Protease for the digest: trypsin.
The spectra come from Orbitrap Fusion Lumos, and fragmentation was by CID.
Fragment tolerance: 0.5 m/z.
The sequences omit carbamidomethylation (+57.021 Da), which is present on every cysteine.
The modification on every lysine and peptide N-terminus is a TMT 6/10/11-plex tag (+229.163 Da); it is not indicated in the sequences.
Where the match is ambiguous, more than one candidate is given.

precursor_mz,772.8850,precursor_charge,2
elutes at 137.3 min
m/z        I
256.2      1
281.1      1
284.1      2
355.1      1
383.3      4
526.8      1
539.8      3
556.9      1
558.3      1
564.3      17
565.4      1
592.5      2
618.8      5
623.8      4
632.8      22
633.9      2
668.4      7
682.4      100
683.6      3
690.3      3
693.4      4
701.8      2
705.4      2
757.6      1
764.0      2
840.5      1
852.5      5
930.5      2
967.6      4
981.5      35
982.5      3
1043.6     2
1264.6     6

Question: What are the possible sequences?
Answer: QAEFFEPWVY (0.99)

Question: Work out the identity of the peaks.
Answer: 981.5 b6 | 632.8 b8^2 | 564.3 y4 | 1264.6 b8 | 852.5 b5 | 693.4 y5 | 982.5 b6+i | 705.4 b4 | 565.4 y4+i | 558.3 b3

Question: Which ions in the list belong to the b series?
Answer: b3, b4, b5, b6 and b8.

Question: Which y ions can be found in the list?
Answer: y4 and y5.

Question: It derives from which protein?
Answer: DNA-dependent protein kinase catalytic subunit (PRKDC, P78527), residues 638 to 647.

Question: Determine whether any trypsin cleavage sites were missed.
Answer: No missed sites.